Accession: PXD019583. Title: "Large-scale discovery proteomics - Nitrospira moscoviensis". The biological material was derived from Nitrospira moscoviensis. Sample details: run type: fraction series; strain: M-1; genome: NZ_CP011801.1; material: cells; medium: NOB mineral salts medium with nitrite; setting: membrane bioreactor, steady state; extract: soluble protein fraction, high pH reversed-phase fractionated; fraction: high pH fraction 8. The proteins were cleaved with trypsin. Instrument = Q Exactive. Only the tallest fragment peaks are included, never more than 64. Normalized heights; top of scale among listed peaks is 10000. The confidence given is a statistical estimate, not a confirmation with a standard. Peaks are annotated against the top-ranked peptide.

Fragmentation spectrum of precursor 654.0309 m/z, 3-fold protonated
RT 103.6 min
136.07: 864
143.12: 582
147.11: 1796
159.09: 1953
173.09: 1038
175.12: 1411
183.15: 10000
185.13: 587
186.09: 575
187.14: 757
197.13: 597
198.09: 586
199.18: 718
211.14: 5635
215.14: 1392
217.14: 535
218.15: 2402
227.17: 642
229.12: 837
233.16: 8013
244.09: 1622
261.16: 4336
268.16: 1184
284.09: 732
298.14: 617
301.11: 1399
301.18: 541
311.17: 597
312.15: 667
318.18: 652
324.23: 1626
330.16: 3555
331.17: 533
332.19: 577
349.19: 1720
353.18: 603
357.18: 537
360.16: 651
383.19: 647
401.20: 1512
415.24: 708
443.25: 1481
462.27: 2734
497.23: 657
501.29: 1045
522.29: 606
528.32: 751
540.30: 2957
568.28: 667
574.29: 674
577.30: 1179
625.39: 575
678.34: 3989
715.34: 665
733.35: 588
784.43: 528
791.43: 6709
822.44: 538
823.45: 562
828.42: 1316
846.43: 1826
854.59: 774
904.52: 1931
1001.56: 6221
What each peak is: 147.11 (y1 +K); 218.15 (y2 +A); 349.19 (y3 +M); 462.27 (y4 +L); 577.30 (y5 +D); 678.34 (y6 +T); 791.43 (y7 +L); 904.52 (y8 +I); 1001.56 (y9 +P); 501.29 (y9++); 261.16 (b2 +FI); 332.19 (b3 +A); 846.43 (b8); 528.32 (b5-H2O); 828.42 (b8-H2O); 233.16 (a2); 173.09 (internal AT); 183.15 (internal LP-CO); 185.13 (internal IA); 186.09 (internal QG); 187.14 (internal TL-CO); 197.13 (internal TL-H2O); 199.18 (internal IL-CO); 211.14 (internal LP); 215.14 (internal TL); 227.17 (internal IL); 229.12 (internal LD); 244.09 (internal DQ); 268.16 (internal GLP); 301.11 (internal DQG); 312.15 (internal TLD-H2O); 324.23 (internal LPI); 330.16 (internal TLD); 360.16 (internal DLM); 401.20 (internal ATLD); 443.25 (internal ILTD); 540.30 (internal PILTD)
Interpretation: FIATLDQGLPILTDLMAK
Certainty: 99%
Alternative assignments: nothing close
Modifications: none | Monoisotopic mass: 1959.0751 Da | Bonds covered: 12 of 17 | Protein: Alanine--tRNA ligase (alaS, A0A0K2GD80) | Location: 359-376 | Organism: Nitrospira moscoviensis | Measured neutral mass: 1959.071 Da | Residues whose order the peaks leave open: F1-I2, T4-G8